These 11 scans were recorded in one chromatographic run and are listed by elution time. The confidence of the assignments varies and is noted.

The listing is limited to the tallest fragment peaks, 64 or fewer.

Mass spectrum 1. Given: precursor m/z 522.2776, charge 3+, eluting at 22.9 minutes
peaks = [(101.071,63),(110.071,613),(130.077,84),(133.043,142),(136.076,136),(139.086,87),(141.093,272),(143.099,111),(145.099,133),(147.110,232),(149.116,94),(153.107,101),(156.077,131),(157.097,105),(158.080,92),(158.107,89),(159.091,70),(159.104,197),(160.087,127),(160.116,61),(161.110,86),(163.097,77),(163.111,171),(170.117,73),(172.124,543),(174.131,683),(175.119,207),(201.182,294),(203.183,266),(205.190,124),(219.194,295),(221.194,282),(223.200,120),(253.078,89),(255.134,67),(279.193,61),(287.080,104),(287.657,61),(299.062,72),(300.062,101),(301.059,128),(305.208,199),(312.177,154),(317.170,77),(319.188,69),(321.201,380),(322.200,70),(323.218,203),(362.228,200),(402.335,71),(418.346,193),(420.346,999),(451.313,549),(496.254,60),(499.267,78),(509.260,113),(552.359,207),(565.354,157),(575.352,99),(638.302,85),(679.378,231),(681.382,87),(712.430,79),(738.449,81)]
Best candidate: [+304.2054]-GM[+15.9949]ESQFNK[+304.2054]
How sure: leaning, 75%
Competing matches: something else (doubtful, 25%)
Peaks accounted for:
- 305.208: intact tag
- 362.228: b1
- 451.313: y1
- 509.260: b2
- 565.354: y2
- 638.302: b3
- 712.430: y3

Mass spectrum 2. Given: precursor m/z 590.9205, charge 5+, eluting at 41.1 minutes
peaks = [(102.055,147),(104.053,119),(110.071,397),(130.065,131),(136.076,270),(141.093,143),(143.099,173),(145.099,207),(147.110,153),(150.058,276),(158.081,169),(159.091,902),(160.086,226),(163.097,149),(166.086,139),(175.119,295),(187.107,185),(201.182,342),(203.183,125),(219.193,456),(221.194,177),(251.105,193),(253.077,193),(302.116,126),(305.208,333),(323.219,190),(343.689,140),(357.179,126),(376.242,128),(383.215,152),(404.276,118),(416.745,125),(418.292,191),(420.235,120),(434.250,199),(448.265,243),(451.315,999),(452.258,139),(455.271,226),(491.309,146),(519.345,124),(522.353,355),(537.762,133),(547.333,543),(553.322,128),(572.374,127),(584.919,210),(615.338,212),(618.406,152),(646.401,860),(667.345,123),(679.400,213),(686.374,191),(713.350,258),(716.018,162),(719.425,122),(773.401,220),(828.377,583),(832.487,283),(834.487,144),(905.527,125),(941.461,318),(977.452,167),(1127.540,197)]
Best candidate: [+304.2054]-N[+0.9840]HIHNLNNAFNVAHDELGIAK[+304.2054]
How sure: tentative, 40%
Competing matches: something else (tentative, 60%)
Peaks accounted for:
- 102.055: E immonium
- 110.071: H immonium
- 305.208: intact tag
- 420.235: b1
- 451.315: y1
- 522.353: y2
- 618.406: y3-NH3
- 667.345: b9 2+
- 716.018: b16 3+

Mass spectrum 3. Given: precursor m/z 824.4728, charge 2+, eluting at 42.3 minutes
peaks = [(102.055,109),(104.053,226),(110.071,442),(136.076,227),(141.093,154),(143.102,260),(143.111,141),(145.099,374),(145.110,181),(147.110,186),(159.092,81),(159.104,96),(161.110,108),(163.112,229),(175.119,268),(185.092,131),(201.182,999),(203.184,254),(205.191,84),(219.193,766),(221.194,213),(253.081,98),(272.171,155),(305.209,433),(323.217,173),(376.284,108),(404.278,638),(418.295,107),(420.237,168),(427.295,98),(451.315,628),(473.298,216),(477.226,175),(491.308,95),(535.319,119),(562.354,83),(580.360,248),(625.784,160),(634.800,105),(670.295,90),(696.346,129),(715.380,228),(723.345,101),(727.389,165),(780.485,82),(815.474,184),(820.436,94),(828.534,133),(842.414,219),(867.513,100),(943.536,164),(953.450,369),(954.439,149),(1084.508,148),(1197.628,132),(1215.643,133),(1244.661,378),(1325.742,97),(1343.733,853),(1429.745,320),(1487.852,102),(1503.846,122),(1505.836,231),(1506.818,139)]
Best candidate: [+304.2054]-VSVDDLIEK[+304.2054] plus a sodium ion in place of a proton (+21.982 Da), site not determined
How sure: fairly confident, 90%
Peaks accounted for:
- 102.055: E immonium
- 305.209: intact tag
- 376.284: a1
- 404.278: b1
- 451.315: y1
- 473.298: b2-H2O
- 491.308: b2
- 562.354: y2-H2O
- 580.360: y2
- 815.474: precursor-H2O 2+
- 842.414: b5
- 943.536: y5
- 1197.628: b8
- 1244.661: y8

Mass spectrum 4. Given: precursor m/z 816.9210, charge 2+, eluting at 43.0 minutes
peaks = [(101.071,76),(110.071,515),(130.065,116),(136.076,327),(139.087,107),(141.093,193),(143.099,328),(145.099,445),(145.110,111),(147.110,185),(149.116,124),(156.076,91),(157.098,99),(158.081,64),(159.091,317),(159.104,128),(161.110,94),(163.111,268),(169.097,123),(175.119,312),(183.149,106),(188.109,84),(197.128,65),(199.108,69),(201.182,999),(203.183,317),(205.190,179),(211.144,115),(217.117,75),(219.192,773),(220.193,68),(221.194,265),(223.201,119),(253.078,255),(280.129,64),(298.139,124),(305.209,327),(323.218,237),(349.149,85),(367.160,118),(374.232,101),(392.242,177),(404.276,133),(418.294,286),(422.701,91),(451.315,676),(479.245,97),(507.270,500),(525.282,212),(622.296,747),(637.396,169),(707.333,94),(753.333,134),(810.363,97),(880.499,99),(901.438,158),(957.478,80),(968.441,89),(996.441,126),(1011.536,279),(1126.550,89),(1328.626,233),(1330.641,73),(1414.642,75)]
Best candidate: [+304.2054]-SDN[+0.9840]MGWWK[+304.2054]
How sure: confident, 99%
Formula: C60[13C]14H109N17[15N]2O20S
Theoretical neutral mass: 1631.8227 Da
Order not shown by the fragments: none
Peaks accounted for:
- 159.091: W immonium
- 392.242: b1
- 451.315: y1
- 507.270: b2
- 622.296: b3
- 637.396: y2
- 753.333: b4
- 810.363: b5
- 880.499: y4
- 968.441: a6
- 996.441: b6
- 1011.536: y5
- 1126.550: y6

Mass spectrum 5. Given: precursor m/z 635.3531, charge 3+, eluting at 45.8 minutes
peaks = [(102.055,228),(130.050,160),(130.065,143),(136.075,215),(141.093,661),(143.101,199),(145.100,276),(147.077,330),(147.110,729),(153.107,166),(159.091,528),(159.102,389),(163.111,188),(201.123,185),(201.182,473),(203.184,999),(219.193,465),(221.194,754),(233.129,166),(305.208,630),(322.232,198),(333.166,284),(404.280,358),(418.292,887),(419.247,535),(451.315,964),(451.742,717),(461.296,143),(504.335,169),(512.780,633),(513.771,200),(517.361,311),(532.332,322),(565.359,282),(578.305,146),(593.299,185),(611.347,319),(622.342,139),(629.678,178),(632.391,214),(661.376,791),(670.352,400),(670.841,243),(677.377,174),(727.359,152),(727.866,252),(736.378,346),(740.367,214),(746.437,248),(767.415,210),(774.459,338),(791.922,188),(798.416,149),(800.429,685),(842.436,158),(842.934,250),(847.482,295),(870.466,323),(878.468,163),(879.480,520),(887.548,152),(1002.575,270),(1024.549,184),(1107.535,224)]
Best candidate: [+304.2054]-NLEILDLSDNK[+304.2054] plus a sodium ion in place of a proton (+21.982 Da), site not determined
How sure: fairly confident, 90%
Peaks accounted for:
- 102.055: E immonium
- 305.208: intact tag
- 419.247: b1
- 451.315: y1
- 504.335: a2
- 532.332: b2
- 565.359: y2
- 622.342: y8 2+
- 629.678: precursor-NH3 3+
- 661.376: b3
- 767.415: y4
- 774.459: b4
- 887.548: b5
- 1024.549: b6

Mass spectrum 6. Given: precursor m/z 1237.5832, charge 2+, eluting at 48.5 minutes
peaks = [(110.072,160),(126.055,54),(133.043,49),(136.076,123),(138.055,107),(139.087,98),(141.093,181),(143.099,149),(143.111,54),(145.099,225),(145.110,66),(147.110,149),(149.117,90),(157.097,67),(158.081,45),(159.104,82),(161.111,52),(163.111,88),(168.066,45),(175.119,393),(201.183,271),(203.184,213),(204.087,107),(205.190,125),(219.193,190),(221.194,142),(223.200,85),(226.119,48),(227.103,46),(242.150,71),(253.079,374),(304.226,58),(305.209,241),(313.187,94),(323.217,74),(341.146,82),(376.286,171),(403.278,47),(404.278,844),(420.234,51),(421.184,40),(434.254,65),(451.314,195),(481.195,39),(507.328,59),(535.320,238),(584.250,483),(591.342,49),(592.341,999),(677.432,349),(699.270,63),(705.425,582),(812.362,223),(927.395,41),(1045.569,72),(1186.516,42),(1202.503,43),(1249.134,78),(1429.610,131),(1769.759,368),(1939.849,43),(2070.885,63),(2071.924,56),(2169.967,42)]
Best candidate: [+304.2054]-VMGIPQDVQTC[+71.0371]DIDYMDR
How sure: leaning, 70%
Competing matches: something else (doubtful, 30%)
Peaks accounted for:
- 136.076: Y immonium
- 175.119: y1
- 226.119: PQ internal
- 341.146: PQD internal
- 376.286: a1
- 404.278: b1
- 421.184: y3
- 507.328: a2
- 535.320: b2
- 584.250: y4
- 592.341: b3
- 677.432: a4
- 699.270: y5
- 705.425: b4
- 812.362: y6
- 927.395: y7
- 1045.569: b7
- 1429.610: y11
- 1769.759: y14
- 1939.849: y16
- 2070.885: y17

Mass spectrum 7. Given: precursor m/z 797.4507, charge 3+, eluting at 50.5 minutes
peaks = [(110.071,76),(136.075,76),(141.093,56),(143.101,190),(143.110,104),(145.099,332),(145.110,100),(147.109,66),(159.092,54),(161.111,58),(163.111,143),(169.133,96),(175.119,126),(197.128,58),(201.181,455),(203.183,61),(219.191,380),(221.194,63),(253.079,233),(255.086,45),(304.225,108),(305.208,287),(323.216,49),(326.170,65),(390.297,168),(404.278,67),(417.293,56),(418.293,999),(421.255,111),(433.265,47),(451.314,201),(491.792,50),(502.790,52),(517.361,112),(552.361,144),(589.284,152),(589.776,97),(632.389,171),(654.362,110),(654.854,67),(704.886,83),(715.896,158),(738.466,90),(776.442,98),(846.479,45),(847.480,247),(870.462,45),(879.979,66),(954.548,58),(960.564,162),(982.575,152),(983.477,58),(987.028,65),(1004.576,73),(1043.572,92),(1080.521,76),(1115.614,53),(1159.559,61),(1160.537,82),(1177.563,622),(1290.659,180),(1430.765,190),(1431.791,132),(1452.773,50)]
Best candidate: [+304.2054]-IVDSGAIPVETPFSVTK[+304.2054] plus a sodium ion in place of a proton (+21.982 Da), site not determined
How sure: fairly confident, 90%
Peaks accounted for:
- 390.297: a1
- 418.293: b1
- 451.314: y1
- 491.792: y6 2+
- 517.361: b2
- 552.361: y2
- 632.389: b3
- 715.896: y10 2+
- 738.466: y4
- 776.442: b5
- 847.480: b6
- 879.979: y14 2+
- 960.564: b7
- 982.575: y6
- 987.028: y16 2+
- 1430.765: y10

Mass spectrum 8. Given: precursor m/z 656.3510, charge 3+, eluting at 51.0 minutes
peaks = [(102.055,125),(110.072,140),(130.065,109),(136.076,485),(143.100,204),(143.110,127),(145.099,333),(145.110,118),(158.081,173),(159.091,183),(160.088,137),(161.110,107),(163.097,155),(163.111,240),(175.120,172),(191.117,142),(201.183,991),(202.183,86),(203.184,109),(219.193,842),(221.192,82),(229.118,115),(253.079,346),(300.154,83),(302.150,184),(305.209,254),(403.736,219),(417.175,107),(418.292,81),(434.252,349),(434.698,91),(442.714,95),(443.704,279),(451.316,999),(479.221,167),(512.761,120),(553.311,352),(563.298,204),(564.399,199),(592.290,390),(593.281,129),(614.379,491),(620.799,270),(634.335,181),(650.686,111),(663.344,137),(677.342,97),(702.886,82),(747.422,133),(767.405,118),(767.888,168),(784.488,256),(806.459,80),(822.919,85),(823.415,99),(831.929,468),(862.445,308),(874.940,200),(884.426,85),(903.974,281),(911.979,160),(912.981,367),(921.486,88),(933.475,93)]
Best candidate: [+304.2054]-EEALDALDGLYK[+304.2054] + a sodium ion in place of a proton (+21.982 Da) (site open)
How sure: fairly confident, 90%
Peaks accounted for:
- 102.055: E immonium
- 136.076: Y immonium
- 300.154: ALD internal
- 305.209: intact tag
- 434.252: b1
- 451.316: y1
- 553.311: y7 2+
- 563.298: b2
- 614.379: y2
- 634.335: b3
- 650.686: precursor-NH3 3+
- 702.886: y10 2+
- 747.422: b4
- 767.405: y11 2+
- 784.488: y4
- 862.445: b5
- 921.486: y5
- 933.475: b6

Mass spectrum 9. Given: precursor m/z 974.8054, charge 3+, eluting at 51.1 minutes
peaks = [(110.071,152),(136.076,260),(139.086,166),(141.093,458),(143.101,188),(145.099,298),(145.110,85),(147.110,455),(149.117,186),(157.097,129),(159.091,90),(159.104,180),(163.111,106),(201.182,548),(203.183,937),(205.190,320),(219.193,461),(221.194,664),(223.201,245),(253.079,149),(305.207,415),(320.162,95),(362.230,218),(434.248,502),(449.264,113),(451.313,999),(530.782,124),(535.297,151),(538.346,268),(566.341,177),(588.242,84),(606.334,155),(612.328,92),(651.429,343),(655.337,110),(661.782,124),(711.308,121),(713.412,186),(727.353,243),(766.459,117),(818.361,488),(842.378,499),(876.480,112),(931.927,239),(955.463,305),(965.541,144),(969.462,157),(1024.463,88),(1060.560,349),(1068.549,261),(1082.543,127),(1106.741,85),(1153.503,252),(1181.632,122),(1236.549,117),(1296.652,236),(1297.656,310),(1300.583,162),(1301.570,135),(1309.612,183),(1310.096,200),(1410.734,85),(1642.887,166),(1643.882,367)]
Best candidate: [+304.2054]-ETAC[+57.0215]NSGEFVVDLNPSYFDK[+304.2054] and a sodium ion in place of a proton (+21.982 Da), position not fixed by the fragments
How sure: fairly confident, 90%
Peaks accounted for:
- 136.076: Y immonium
- 434.248: b1
- 451.313: y1
- 530.782: y6 2+
- 535.297: b2
- 566.341: y2
- 606.334: b3
- 713.412: y3
- 876.480: y4
- 969.462: y14-H2O 2+
- 1024.463: b7
- 1060.560: y6
- 1153.503: b8
- 1236.549: y19-NH3 2+
- 1300.583: b9

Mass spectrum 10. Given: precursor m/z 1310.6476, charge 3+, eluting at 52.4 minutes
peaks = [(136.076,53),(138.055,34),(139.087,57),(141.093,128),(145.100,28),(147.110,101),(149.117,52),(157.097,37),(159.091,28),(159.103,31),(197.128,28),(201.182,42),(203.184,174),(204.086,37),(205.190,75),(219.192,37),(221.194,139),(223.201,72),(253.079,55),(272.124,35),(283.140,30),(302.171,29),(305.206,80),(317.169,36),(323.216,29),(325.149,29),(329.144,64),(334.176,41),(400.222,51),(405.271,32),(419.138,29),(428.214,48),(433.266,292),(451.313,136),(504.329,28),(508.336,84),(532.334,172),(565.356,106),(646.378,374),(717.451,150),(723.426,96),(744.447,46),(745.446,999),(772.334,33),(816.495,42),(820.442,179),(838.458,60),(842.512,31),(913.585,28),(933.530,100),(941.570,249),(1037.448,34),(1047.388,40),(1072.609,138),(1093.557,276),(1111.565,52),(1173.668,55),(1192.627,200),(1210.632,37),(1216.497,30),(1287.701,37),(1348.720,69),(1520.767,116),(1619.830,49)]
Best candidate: unidentified

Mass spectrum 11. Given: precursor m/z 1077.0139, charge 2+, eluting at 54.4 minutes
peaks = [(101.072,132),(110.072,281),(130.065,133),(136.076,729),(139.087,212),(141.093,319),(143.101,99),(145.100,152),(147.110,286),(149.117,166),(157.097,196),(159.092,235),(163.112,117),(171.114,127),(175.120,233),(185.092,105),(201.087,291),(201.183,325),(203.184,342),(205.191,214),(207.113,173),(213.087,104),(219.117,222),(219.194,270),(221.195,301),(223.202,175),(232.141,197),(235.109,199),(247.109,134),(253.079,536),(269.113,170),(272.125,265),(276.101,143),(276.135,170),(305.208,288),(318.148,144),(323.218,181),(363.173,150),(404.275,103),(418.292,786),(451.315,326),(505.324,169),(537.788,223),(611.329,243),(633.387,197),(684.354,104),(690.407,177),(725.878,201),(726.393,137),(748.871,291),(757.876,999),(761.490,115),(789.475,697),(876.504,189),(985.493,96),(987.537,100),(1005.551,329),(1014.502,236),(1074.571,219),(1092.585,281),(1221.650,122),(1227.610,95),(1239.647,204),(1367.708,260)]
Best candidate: [+304.2054]-LSQGVSESFQM[+15.9949]VAEAYS
How sure: confident, 99%
Formula: C86[13C]7H145N22[15N]O33S
Theoretical neutral mass: 2152.0301 Da
Order not shown by the fragments: M11-A15, Y16-S17
Peaks accounted for:
- 101.072: Q immonium
- 136.076: Y immonium
- 269.113: y2
- 272.125: AEA internal
- 318.148: M[+15.9949]VA internal
- 418.292: b1
- 505.324: b2
- 633.387: b3
- 690.407: b4
- 789.475: b5
- 876.504: b6
- 987.537: b7-H2O
- 1005.551: b7
- 1074.571: b8-H2O
- 1092.585: b8
- 1221.650: b9-H2O
- 1239.647: b9
- 1367.708: b10

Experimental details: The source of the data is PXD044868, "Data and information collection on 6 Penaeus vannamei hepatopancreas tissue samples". The sample originates from Penaeus vannamei. Conditions of this sample: material: hepatopancreas; treatment: white spot syndrome virus infection; time: 12 h post infection. For digestion, trypsin was used. Measured on Q Exactive HF.